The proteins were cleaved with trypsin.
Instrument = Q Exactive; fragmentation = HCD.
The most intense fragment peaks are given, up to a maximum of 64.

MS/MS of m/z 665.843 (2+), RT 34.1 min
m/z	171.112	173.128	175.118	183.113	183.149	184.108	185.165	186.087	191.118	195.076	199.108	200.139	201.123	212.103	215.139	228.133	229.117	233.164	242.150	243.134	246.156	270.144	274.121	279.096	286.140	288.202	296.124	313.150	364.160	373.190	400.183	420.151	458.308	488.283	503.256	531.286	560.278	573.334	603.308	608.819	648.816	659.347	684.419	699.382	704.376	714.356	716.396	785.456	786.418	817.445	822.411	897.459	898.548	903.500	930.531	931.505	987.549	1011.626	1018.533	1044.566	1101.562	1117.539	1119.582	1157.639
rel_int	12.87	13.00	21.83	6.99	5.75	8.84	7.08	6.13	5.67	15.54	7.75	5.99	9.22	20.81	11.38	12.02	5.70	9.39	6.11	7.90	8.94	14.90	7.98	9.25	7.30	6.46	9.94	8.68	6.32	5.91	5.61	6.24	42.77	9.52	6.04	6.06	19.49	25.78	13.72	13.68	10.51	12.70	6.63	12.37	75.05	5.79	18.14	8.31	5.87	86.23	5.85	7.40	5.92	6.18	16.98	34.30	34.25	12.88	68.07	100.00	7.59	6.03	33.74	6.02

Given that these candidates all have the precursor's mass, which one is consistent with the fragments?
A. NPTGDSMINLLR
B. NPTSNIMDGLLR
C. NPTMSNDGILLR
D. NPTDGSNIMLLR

Choose B, NPTSNIMDGLLR.

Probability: 99%
Interpreted peaks:
704.376  y6
1018.533  y9
458.308  y4
931.505  y8
1119.582  y10
573.334  y5
175.118  y1
212.103  b2
195.076  b2-NH3
608.819  y11++
171.112  int GL
228.133  int NI
296.124  b3-NH3
184.108  a2
313.150  b3
199.108  int PT
1101.562  y10-H2O
286.140  int PTS
288.202  y2
200.139  int NI-CO
400.183  b4
Likely co-fragmented peptide: SSIGGLTLDELAR, charge 2, m/z 666.36; its peaks: y2 246.156, y4 488.283, y5 603.308, y6 716.396, y7 817.445, y9 987.549, y10 1044.566